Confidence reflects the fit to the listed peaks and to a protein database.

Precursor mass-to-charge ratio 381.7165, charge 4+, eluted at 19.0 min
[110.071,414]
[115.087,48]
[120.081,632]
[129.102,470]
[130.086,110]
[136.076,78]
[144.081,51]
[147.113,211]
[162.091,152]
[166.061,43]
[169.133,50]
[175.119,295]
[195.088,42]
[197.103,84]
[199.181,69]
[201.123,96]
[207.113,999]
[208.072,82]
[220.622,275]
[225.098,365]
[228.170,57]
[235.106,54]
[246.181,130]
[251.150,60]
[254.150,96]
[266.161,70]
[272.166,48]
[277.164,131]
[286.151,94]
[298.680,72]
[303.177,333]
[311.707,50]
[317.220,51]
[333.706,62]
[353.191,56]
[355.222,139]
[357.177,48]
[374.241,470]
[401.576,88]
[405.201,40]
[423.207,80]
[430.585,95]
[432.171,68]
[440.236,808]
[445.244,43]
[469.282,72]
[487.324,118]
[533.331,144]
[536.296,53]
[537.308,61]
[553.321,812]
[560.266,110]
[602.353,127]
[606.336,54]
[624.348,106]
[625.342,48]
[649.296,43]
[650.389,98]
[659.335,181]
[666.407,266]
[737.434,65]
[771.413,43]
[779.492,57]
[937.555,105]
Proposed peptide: SFSHKGTLILHQR (very strong)
Modifications: none
Theoretical neutral mass: 1522.8368 Da
Precursor error: +0.0 ppm
Intensity explained: 63%
Bond coverage: 10 of 12
Identified fragments:
110.07  Imm-H
120.08  Imm-F
175.12  y1
197.10  SH-CO internal
207.11  a2
220.62  y3^2
225.10  SH internal
235.11  b2
251.15  LH internal
266.16  HK internal
277.16  y4^2
286.15  y2-NH3
303.18  y2
333.71  y5^2
353.19  SHK internal
401.58  y10^3
423.21  y3-NH3
430.59  y11^3
440.24  y3
469.28  y8^2
533.33  y9^2
536.30  y4-NH3
553.32  y4
666.41  y5
779.49  y6
937.56  y8

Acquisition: Conditions of this sample: run type: standard. Fragmented using HCD. Origin: chemical peptide synthesis.